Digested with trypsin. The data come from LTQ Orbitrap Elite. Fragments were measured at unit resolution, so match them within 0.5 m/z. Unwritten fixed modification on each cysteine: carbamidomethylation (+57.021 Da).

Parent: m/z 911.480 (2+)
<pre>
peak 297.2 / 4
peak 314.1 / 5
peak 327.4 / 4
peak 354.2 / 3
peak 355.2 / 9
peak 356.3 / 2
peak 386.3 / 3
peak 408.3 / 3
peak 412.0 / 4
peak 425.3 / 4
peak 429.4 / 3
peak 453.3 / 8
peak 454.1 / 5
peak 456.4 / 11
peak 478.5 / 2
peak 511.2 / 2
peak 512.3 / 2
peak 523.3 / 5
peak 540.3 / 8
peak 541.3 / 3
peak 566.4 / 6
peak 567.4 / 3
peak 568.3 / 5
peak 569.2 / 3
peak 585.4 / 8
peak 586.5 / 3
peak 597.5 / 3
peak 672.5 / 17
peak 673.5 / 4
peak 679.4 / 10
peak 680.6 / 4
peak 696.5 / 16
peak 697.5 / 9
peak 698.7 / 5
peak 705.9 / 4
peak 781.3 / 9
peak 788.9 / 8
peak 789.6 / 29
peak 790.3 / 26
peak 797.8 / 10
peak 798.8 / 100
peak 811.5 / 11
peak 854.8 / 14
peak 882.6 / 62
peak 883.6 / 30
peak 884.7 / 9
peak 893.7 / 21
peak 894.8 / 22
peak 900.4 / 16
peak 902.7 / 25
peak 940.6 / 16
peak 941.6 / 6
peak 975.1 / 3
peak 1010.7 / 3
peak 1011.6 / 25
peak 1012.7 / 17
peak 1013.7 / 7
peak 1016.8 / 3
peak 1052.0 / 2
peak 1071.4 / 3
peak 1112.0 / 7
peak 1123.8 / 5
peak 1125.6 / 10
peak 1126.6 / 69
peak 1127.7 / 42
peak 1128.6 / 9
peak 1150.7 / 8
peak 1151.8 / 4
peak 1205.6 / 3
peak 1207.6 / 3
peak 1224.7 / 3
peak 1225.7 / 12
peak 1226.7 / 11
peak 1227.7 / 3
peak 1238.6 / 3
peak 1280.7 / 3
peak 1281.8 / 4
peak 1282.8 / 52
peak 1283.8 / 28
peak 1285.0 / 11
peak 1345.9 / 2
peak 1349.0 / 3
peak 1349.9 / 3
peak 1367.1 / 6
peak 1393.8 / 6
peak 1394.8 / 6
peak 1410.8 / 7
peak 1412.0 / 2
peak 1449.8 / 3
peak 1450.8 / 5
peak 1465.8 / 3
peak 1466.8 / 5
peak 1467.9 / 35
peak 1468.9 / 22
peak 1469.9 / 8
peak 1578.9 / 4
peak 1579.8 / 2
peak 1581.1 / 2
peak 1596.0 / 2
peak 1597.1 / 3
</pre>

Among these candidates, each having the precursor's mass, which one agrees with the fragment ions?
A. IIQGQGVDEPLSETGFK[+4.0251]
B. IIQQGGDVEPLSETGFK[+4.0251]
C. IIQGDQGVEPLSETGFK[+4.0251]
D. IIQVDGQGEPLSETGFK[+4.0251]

(A)

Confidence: 99%
Assigned peaks: a3 327.4, y3 or b3 355.2, y4 456.4, b5-NH3 523.3, b5 540.3, b5 iso1 541.3, y5-NH3 568.3, y5 585.4, y5 iso1 586.5, b6 597.5, y6 672.5, y6 iso1 673.5, b7-NH3 679.4, b7 696.5, b7 iso1 697.5, y13 2+ 705.9, y15-H2O 2+ 789.6, y15 2+ 798.8, b8 811.5, y8 882.6, y8 iso1 883.6, p-H2O 2+ 902.7, b9 940.6, b9 iso1 941.6, y9 1011.6, y9 iso1 1012.7, y10 1126.6, y10 iso1 1127.7, b11 1150.7, b11 iso1 1151.8, y11-H2O 1207.6, y11 1225.7, y11 iso1 1226.7, y12 1282.8, y12 iso1 1283.8, y13-NH3 1393.8, y13-NH3 iso1 1394.8, y13 1410.8, y13 iso1 1412.0, y14 1467.9, y14 iso1 1468.9, y15-NH3 1578.9, y15-NH3 iso1 1579.8, y15 1596.0, y15 iso1 1597.1